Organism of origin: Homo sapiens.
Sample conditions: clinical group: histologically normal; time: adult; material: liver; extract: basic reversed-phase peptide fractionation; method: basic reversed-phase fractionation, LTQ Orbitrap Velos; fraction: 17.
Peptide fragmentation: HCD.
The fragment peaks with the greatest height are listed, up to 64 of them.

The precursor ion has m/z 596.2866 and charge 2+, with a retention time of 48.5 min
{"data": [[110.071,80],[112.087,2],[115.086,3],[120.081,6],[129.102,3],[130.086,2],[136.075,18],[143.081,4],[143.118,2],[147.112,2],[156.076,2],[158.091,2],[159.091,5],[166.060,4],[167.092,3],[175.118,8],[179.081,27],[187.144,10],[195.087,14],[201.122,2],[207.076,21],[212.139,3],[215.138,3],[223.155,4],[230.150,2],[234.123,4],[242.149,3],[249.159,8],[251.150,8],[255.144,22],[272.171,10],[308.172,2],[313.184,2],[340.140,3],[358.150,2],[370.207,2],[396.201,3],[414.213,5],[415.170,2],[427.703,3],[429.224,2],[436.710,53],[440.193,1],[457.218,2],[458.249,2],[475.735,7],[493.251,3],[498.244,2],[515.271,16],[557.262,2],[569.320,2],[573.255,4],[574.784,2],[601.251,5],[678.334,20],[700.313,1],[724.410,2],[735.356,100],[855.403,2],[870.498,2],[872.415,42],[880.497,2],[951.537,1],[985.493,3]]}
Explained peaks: 175.12 is y1, 272.17 is y2, 458.25 is y3, 515.27 is y4, 678.33 is y5, 735.36 is y6, 872.42 is y7, 436.71 is y7++, 985.49 is y8, 493.25 is y8++, 207.08 is b1, 457.22 is b3, 158.09 is y1-NH3, 255.14 is y2-NH3, 498.24 is y4-NH3, 179.08 is a1, 429.22 is a3, 167.09 is internal HG-CO, 195.09 is internal HG, 223.16 is internal LH-CO, 251.15 is internal LH, 308.17 is internal LHG, 358.15 is internal HGY, 415.17 is internal HGYG, 110.07 is immonium H, 112.09 is immonium R-NH3, 136.08 is immonium Y, 159.09 is immonium W
Assignment: [+43.0058]-YLHGYGWPR (almost certain)
Modified residues: carbamylation on the N-terminus | Theoretical neutral mass: 1190.5621 Da | Matched intensity: 81% | Cleavages seen: 8 of 8 | Source protein: Peroxisomal bifunctional enzyme (EHHADH, Q08426) | Precursor neutral mass: 1190.559 Da | Order taken from the database: none